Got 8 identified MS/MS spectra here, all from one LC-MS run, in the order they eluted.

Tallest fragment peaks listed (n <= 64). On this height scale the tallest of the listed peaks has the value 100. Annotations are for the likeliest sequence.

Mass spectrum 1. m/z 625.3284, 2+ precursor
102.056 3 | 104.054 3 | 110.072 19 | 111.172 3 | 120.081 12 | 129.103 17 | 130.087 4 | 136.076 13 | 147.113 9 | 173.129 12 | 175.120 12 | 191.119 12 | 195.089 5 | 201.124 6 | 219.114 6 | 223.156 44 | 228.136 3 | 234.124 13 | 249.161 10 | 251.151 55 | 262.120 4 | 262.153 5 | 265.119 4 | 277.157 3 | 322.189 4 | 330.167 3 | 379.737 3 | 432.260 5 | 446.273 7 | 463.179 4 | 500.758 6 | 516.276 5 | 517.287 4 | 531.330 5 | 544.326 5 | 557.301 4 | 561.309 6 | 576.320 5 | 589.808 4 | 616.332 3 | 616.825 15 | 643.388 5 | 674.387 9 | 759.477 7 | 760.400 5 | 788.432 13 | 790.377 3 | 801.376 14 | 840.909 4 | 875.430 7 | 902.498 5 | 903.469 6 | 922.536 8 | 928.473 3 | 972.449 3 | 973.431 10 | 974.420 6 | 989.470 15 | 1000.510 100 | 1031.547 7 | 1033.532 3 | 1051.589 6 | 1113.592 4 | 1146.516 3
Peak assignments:
- 147.113: y1 +K
- 674.387: y7
- 902.498: y9 +DI
- 1031.547: y10 +E
- 516.276: y10(2+)
- 589.808: y11(2+) +F
- 219.114: b2 +AF
- 463.179: b4 +ED
- 903.469: b9
- 129.103: y1-18
- 130.087: y1-17
- 330.167: y3-17
- 191.119: a2
- 102.056: immonium E
- 120.081: immonium F
Candidate sequences:
1) AFEDIGKAAAEK (highly likely)
PTMs: none; Cleavages seen: 7 of 11

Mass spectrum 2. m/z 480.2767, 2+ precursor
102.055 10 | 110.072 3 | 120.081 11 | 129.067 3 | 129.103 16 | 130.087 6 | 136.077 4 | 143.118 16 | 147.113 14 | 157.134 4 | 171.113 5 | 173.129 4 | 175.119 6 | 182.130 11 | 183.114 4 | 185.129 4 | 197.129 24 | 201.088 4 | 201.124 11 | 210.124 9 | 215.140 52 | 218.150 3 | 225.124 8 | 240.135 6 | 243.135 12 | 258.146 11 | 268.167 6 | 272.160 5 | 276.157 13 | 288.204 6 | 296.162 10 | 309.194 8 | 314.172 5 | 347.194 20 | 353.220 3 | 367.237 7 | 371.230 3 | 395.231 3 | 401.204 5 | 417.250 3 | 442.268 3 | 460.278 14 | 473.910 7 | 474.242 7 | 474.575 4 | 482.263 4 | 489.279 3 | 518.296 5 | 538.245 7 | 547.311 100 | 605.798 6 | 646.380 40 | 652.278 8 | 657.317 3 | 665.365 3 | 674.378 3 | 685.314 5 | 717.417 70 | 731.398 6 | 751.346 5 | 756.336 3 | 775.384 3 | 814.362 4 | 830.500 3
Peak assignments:
- 147.113: y1 +K
- 276.157: y2 +E
- 347.194: y3 +A
- 460.278: y4 +L
- 547.311: y5 +S
- 646.380: y6 +V
- 717.417: y7 +A
- 830.500: y8 +L
- 243.135: b2 +EL
- 314.172: b3 +A
- 129.103: y1-18
- 130.087: y1-17
- 258.146: y2-18
- 442.268: y4-18
- 225.124: b2-18
- 296.162: b3-18
- 395.231: b4-18
- 482.263: b5-18
- 102.055: a1
- 215.140: a2
- 143.118: internal AV-28
- 157.134: internal LA-28
- 171.113: internal AV
- 173.129: internal SL-28
- 183.114: internal SL-18
- 185.129: internal LA
- 201.088: internal AE
- 201.124: internal SL
- 272.160: internal SLA
- 371.230: internal LAVS
- 401.204: internal SLAE
Candidate sequences:
1) ELAVSLAEK (almost certain)
PTMs: none; Cleavages seen: 8 of 8

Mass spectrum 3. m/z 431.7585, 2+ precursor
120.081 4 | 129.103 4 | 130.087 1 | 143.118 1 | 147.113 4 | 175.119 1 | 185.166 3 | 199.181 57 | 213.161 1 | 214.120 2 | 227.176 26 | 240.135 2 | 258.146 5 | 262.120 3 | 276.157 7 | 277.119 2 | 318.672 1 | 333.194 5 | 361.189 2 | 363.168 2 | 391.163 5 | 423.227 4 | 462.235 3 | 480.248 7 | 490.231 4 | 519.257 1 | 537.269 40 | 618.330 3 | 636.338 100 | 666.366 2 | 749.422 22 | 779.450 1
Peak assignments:
- 147.113: y1 +K
- 276.157: y2 +E
- 423.227: y3 +F
- 480.248: y4 +G
- 537.269: y5 +G
- 636.338: y6 +V
- 318.672: y6(2+)
- 749.422: y7 +L
- 227.176: b2 +LL
- 129.103: y1-18
- 130.087: y1-17
- 258.146: y2-18
- 462.235: y4-18
- 519.257: y5-18
- 618.330: y6-18
- 199.181: a2
- 185.166: internal LV-28
- 213.161: internal LV
- 214.120: internal VGG
- 262.120: internal GGF
- 277.119: internal FE
- 361.189: internal VGGF
- 391.163: internal GGFE
- 120.081: immonium F
Candidate sequences:
1) LLVGGFEK (almost certain)
PTMs: none; Cleavages seen: 7 of 7

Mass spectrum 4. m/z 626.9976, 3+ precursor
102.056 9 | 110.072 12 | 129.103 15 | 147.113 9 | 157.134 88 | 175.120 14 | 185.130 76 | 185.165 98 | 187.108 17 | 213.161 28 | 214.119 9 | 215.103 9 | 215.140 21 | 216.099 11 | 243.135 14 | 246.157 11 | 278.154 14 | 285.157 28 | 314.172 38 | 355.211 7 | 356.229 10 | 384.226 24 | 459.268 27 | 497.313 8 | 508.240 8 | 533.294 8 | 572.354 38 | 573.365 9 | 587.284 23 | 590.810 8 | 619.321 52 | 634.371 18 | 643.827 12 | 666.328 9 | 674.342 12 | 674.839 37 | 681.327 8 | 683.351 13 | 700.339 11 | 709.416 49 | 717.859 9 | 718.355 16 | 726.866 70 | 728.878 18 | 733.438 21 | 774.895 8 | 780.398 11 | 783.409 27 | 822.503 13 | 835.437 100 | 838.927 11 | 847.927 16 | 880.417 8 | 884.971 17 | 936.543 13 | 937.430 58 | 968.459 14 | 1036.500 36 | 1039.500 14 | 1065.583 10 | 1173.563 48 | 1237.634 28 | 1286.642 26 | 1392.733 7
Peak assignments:
- 175.120: y1 +R
- 246.157: y2 +A
- 459.268: y4 +NV
- 572.354: y5 +L
- 709.416: y6 +H
- 355.211: y6(2+)
- 822.503: y7 +L
- 936.543: y8 +N
- 1065.583: y9 +E
- 533.294: y9(2+)
- 590.810: y10(2+) +D
- 1237.634: y11 +G
- 619.321: y11(2+)
- 683.351: y12(2+) +Q
- 726.866: y13(2+) +S
- 783.409: y14(2+) +L
- 847.927: y15(2+) +E
- 185.130: b2 +AL
- 314.172: b3 +E
- 674.342: y12-18(2+)
- 674.839: y12-17(2+)
- 717.859: y13-18(2+)
- 718.355: y13-17(2+)
- 774.895: y14-17(2+)
- 838.927: y15-18(2+)
- 157.134: a2
- 214.119: internal NV
- 215.140: internal LE-28
- 216.099: internal SQ
- 243.135: internal LE
- 285.157: internal NVA
- 102.056: immonium E
- 110.072: immonium H
Candidate sequences:
1) ALELSQGDENLHLNVAR (almost certain)
PTMs: none; Cleavages seen: 14 of 16

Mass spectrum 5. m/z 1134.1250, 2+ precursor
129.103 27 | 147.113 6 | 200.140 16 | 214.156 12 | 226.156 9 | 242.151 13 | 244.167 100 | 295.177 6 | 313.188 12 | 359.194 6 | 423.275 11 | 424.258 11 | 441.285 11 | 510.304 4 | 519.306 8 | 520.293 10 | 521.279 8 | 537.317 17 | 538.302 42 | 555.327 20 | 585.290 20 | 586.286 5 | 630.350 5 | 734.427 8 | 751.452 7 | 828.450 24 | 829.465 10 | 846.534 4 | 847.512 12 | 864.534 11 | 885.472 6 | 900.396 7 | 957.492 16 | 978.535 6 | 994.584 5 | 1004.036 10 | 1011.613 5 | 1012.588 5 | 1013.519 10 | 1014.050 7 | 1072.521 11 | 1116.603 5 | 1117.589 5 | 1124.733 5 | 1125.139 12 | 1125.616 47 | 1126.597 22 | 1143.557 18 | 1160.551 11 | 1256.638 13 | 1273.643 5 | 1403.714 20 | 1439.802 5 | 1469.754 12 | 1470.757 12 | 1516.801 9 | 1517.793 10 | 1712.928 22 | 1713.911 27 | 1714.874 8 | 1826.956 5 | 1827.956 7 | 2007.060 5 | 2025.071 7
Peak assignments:
- 147.113: y1 +K
- 244.167: y2 +P
- 359.194: y3 +D
- 630.350: y6 +GTL
- 828.450: y8 +PT
- 957.492: y9 +E
- 1072.521: y10 +D
- 1143.557: y11 +A
- 1256.638: y12 +L
- 1403.714: y13 +F
- 1516.801: y14 +I
- 1712.928: y16 +PV
- 1826.956: y17 +N
- 242.151: b2 +QI
- 313.188: b3 +A
- 441.285: b4 +K
- 555.327: b5 +N
- 751.452: b7 +PV
- 864.534: b8 +I
- 1011.613: b9 +F
- 1439.802: b13
- 129.103: y1-18
- 226.156: y2-18
- 295.177: b3-18
- 423.275: b4-18
- 424.258: b4-17
- 537.317: b5-18
- 538.302: b5-17
- 734.427: b7-17
- 847.512: b8-17
- 994.584: b9-17
- 2007.060: b19-17
- 1004.036: b19-17(2+)
- 214.156: a2
- 1125.616: p-17(2+)
- 200.140: internal AK
- 585.290: internal PTGTLD
- 1517.793: y14 isotope
- 1827.956: y17 isotope
Candidate sequences:
1) QIAKNPVIFLADEPTGTLDPK (almost certain)
PTMs: none; Cleavages seen: 15 of 20

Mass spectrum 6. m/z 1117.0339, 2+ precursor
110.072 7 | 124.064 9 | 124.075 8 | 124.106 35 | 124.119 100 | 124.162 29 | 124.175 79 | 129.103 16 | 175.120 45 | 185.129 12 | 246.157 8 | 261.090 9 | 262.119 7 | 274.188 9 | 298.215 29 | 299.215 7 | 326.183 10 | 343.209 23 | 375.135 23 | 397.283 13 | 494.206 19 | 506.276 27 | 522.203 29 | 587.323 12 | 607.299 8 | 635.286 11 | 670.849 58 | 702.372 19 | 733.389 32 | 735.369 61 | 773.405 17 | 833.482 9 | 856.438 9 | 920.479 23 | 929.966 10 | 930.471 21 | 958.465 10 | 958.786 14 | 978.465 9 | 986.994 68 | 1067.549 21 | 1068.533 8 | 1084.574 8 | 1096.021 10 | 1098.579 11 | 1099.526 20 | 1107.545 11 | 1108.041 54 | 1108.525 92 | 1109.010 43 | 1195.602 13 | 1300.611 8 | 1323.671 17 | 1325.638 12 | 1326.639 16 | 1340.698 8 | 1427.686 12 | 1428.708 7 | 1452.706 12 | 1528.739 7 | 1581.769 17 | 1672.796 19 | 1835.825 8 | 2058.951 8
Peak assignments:
- 175.120: y1 +R
- 246.157: y2 +A
- 343.209: y3 +P
- 506.276: y4 +Y
- 1084.574: y9
- 1340.698: y11 +QQ
- 670.849: y11(2+)
- 735.369: y12(2+) +E
- 856.438: y14(2+) +IE
- 929.966: y15(2+) +F
- 986.994: y16(2+) +N
- 261.090: b2 +ME
- 375.135: b3 +N
- 522.203: b4 +F
- 635.286: b5 +I
- 2058.951: b17
- 326.183: y3-17
- 702.372: y6-17
- 773.405: y7-17
- 920.479: y8-17
- 1067.549: y9-17
- 1195.602: y10-17
- 1323.671: y11-17
- 1452.706: y12-17
- 1581.769: y13-17
- 978.465: y16-17(2+)
- 494.206: a4
- 1108.041: p-18(2+)
- 1108.525: p-17(2+)
- 262.119: internal NF
- 930.471: y15(2+) isotope
Candidate sequences:
1) MENFIEEQQFFAGRYPAR (almost certain)
PTMs: none; Cleavages seen: 11 of 17

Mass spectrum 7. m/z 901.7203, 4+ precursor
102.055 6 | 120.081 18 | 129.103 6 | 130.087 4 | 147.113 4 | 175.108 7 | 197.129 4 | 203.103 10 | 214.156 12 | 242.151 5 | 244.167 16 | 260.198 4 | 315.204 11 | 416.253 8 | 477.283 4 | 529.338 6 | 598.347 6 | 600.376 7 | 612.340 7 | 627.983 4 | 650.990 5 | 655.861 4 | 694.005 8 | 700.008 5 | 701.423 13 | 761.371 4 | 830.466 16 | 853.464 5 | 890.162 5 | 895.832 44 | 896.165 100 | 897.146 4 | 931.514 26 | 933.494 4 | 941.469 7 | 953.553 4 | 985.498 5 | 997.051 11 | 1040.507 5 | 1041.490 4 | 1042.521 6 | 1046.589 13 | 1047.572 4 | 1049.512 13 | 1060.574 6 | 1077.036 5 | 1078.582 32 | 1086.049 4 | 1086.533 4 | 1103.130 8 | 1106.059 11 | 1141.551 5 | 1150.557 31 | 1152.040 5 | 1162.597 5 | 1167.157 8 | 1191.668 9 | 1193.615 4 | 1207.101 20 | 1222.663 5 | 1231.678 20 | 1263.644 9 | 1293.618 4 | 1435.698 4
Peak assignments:
- 147.113: y1 +K
- 244.167: y2 +P
- 315.204: y3 +A
- 416.253: y4 +T
- 529.338: y5 +L
- 600.376: y6 +A
- 701.423: y7 +T
- 830.466: y8 +E
- 931.514: y9 +T
- 1078.582: y10 +F
- 1191.668: y11 +L
- 203.103: b2 +TT
- 1042.521: b20(2+)
- 1150.557: b22(2+) +SE
- 1207.101: b23(2+) +L
- 1263.644: b24(2+) +L
- 129.103: y1-18
- 130.087: y1-17
- 1060.574: y10-18
- 1077.036: b21-18(2+)
- 1141.551: b22-18(2+)
- 175.108: a2
- 612.340: internal PEGSIK
- 102.055: immonium E
- 120.081: immonium F
Candidate sequences:
1) TTPEGSIKPFEGKPEAGDLESELLFTETALTAPK (highly likely)
PTMs: none; Cleavages seen: 14 of 33

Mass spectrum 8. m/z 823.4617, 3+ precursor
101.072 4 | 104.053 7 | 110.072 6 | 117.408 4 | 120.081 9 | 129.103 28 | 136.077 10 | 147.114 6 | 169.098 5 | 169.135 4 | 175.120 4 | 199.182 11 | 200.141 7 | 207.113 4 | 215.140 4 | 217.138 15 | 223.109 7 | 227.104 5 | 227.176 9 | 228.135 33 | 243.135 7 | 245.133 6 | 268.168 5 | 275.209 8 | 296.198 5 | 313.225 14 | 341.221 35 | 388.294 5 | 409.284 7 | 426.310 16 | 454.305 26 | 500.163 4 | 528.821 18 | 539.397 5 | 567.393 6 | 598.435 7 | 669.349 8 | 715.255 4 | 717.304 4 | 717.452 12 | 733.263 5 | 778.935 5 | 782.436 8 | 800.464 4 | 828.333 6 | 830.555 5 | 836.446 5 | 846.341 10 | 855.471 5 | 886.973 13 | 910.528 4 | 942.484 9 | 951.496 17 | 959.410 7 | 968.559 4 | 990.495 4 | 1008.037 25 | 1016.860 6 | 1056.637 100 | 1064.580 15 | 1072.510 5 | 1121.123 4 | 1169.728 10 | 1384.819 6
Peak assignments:
- 147.114: y1 +K
- 275.209: y2 +K
- 388.294: y3 +I
- 717.452: y6 +SEL
- 1056.637: y9 +PEI
- 528.821: y9(2+)
- 1169.728: y10 +I
- 1384.819: y12 +SQ
- 778.935: y14(2+) +GD
- 836.446: y15(2+) +D
- 886.973: y16(2+) +T
- 951.496: y17(2+) +E
- 1008.037: y18(2+) +I
- 1064.580: y19(2+) +L
- 1121.123: y20(2+) +L
- 228.135: b3 +GGI
- 341.221: b4 +L
- 454.305: b5 +L
- 567.393: b6 +I
- 129.103: y1-18
- 942.484: y17-18(2+)
- 200.141: a3
- 313.225: a4
- 426.310: a5
- 539.397: a6
- 199.182: internal IL-28
- 215.140: internal IE-28
- 227.104: internal PE
- 227.176: internal IL
- 243.135: internal IE
- 669.349: internal PEISEL
- 101.072: immonium Q
Candidate sequences:
1) GGILLIETDGDSQIPEISELIKK (almost certain)
PTMs: none; Cleavages seen: 14 of 22

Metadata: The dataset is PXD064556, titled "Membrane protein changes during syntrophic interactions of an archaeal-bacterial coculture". Organisms in this study: Nitratidesulfovibrio vulgaris str. Hildenborough and Methanococcus maripaludis S2. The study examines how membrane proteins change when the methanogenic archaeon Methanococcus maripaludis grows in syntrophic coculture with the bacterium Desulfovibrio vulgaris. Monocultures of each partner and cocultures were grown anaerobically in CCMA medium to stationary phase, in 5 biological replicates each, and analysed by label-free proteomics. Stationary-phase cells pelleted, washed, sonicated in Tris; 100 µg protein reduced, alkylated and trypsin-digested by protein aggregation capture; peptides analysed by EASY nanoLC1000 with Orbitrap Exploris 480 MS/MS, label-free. The sample: material: whole cells; medium: CCMA medium, anaerobic, 37 °C; time: stationary phase. Digestion enzyme: trypsin. The spectra come from Orbitrap Exploris 480, and fragmentation was by HCD.